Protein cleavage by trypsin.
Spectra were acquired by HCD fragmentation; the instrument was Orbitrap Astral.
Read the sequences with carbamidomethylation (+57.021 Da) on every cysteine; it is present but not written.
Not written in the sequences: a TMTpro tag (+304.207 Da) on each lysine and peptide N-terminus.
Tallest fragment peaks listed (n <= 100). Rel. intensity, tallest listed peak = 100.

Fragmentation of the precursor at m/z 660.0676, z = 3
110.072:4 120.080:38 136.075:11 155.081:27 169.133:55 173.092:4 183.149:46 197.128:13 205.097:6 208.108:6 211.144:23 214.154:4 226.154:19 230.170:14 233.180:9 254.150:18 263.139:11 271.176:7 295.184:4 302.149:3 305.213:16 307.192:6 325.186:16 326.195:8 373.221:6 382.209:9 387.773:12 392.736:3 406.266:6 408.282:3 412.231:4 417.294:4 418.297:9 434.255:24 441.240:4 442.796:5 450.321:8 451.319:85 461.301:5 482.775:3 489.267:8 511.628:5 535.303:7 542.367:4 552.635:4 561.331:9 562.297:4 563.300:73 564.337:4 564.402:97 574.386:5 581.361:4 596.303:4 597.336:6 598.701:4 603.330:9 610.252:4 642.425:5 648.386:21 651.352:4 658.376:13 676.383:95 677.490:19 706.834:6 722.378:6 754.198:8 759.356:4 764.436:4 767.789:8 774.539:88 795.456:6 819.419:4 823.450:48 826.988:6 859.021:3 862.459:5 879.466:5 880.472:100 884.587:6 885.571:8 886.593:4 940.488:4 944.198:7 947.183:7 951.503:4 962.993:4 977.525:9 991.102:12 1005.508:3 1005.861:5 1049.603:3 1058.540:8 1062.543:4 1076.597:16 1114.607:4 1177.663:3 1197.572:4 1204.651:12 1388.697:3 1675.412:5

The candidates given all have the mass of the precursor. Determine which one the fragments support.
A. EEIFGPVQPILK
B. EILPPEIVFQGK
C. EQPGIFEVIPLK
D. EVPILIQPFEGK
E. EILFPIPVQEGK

A, namely EEIFGPVQPILK. A count of matched b and y ions gives 13 for A, 2 for B, 6 for C, 3 for D and 2 for E.

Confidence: very high
Annotation: 120.080 is imm. F, 155.081 is internal GP, 169.133 is internal PV-CO, 183.149 is internal PI-CO, 197.128 is internal PV, 205.097 is internal FG, 211.144 is internal PI, 254.150 is internal GPV, 302.149 is internal FGP, 305.213 is cleaved tag, 325.186 is internal PVQ, 382.209 is internal GPVQ, 387.773 is y4++, 406.266 is a1+, 434.255 is b1+, 451.319 is y1+, 535.303 is a2+, 563.300 is b2+, 564.402 is y2+, 648.386 is a3+, 658.376 is b3-H2O+, 676.383 is b3+, 677.490 is y3+, 774.539 is y4+, 795.456 is a4+, 823.450 is b4+, 862.459 is b5-H2O+, 880.472 is b5+, 885.571 is y5-NH3+, 977.525 is b6+, 1076.597 is b7+, 1204.651 is b8+